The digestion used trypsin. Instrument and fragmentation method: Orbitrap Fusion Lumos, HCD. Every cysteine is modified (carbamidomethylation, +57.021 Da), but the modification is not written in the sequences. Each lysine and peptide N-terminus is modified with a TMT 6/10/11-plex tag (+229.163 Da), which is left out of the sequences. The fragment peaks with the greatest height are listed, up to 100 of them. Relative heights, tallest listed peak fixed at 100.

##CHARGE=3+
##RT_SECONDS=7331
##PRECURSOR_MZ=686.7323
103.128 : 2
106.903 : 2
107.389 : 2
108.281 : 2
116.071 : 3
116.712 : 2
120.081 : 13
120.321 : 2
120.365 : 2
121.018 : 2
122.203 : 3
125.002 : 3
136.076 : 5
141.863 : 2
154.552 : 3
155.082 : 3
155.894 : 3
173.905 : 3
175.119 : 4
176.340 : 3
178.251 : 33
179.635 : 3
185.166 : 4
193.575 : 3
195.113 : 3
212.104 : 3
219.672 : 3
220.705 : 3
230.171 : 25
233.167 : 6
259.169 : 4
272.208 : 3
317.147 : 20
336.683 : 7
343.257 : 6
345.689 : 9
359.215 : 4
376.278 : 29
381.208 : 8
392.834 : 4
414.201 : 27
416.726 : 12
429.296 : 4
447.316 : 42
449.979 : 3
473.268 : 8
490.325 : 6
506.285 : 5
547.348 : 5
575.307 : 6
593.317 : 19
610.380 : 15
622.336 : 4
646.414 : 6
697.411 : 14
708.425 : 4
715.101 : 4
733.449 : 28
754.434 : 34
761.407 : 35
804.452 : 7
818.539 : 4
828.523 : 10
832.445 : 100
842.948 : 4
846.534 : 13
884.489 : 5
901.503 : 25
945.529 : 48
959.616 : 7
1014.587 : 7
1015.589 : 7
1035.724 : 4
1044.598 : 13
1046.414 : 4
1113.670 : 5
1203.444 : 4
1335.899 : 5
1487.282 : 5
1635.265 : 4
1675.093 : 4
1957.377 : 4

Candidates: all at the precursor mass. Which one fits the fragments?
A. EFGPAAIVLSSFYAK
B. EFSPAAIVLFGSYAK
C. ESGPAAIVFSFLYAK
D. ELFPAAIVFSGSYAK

Answer: B
The number of matched b and y ions is 7 for A, 14 for B, 4 for C and 6 for D.

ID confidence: very high
Assignments: 832.445 b6; 945.529 b7; 447.316 y2; 761.407 b5; 754.434 y5; 376.278 y1; 901.503 y6; 230.171 cleaved tag; 593.317 b3; 610.380 y3; 697.411 y4; 1044.598 b8; 120.081 Imm-F; 804.452 a6; 1015.589 y7+i; 1014.587 y7; 575.307 b3-H2O; 136.076 Imm-Y; 506.285 b2; 359.215 b1